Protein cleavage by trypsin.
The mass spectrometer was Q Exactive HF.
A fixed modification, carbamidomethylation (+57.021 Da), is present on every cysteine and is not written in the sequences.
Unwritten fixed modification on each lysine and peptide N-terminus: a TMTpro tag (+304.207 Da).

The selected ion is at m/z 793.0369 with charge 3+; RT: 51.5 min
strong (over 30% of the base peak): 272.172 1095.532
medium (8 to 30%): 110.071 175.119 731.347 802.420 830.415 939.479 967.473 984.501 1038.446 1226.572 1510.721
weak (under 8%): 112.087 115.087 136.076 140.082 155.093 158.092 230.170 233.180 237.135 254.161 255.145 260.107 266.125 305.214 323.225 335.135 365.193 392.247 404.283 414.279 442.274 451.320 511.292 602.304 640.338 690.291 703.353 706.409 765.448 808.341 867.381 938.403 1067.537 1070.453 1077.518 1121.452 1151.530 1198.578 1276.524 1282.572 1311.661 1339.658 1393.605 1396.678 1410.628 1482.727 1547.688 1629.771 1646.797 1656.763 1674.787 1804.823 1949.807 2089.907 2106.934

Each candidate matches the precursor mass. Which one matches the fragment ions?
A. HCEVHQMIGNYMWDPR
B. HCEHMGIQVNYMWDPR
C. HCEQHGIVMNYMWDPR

A = HCEVHQMIGNYMWDPR. Series b and y, matched ions: 19 for A, 9 for B and 9 for C.

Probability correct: 99%
Peak identities: 175.119 is y1+, 272.172 is y2+, 867.381 is y6+, 1038.446 is y8+, 1151.530 is y9+, 1282.572 is y10+, 1410.628 is y11+, 1547.688 is y12+, 442.274 is b1+, 602.304 is b2+, 731.347 is b3+, 830.415 is b4+, 967.473 is b5+, 1095.532 is b6+, 1226.572 is b7+, 1339.658 is b8+, 1396.678 is b9+, 1510.721 is b10+, 1804.823 is b12+, 158.092 is y1-NH3+, 254.161 is y2-H2O+, 255.145 is y2-NH3+, 1393.605 is y11-NH3+, 1077.518 is b6-H2O+, 1656.763 is b11-NH3+, 414.279 is a1+, 703.353 is a3+, 802.420 is a4+, 939.479 is a5+, 1067.537 is a6+, 1198.578 is a7+, 1311.661 is a8+, 1482.727 is a10+, 237.135 is internal VH, 260.107 is internal QM, 266.125 is internal HQ, 335.135 is internal GNY, 365.193 is internal VHQ, 110.071 is imm(H), 112.087 is imm(R-NH3), 136.076 is imm(Y), 305.214 is cleaved tag